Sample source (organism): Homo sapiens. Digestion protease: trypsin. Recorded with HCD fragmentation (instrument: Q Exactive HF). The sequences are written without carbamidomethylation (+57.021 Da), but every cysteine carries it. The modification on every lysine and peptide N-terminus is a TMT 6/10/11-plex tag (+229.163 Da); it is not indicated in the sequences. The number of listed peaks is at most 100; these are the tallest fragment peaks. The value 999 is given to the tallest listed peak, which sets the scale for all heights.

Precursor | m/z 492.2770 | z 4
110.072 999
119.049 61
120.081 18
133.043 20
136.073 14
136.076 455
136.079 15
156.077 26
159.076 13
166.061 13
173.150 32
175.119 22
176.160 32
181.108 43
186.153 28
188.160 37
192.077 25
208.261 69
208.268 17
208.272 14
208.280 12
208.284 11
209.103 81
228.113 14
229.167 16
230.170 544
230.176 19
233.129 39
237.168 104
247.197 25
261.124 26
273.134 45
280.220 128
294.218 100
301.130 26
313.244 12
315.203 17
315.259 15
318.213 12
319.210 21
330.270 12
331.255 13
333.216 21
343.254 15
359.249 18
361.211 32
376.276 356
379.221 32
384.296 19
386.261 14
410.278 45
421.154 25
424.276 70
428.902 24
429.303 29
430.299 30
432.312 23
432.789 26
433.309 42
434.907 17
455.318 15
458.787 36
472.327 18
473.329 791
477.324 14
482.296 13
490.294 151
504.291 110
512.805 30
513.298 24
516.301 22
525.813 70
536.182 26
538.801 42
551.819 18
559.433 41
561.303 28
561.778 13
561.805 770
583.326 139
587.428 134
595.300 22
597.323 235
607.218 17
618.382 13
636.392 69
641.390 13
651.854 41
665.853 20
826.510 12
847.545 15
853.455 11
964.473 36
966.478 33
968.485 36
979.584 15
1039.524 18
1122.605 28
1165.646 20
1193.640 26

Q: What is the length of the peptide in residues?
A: Length: 10 residues.

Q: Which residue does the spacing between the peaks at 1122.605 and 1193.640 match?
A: The gap equals 71.035 and corresponds to alanine (A), which has a residue mass of 71.037.

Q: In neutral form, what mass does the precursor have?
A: Multiplying (m/z − 1.00728) by 4 gives a neutral mass of 1965.079 Da.

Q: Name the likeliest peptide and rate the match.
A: KPYCN(deam)AHYPK (firm)

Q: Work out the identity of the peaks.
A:
110.07,imm. H
133.04,imm. C(cam)
136.08,imm. Y
181.11,int. AH-CO
209.10,int. AH
230.17,intact tag
233.13,int. PY-CO
237.17,y2++
261.12,int. PY
273.13,int. HY-CO
294.22,b1++
301.13,int. HY
359.25,y1-NH3+
376.28,y1+
421.15,int. PYC
424.28,b3++
455.32,y2-H2O+
473.33,y2+
504.29,b4++
536.18,int. PYCN(deam)
559.43,a1+
561.81,b5++
587.43,b1+
597.32,b6++
607.22,int. PYCN(deam)A
618.38,y3-H2O+
636.39,y3+
665.85,b7++
847.55,b3+
1122.61,b5+
1165.65,a6+
1193.64,b6+

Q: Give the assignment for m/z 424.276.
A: What appears at m/z 424.276 is b3++, namely the first 3 residues (KPY), charge 2+.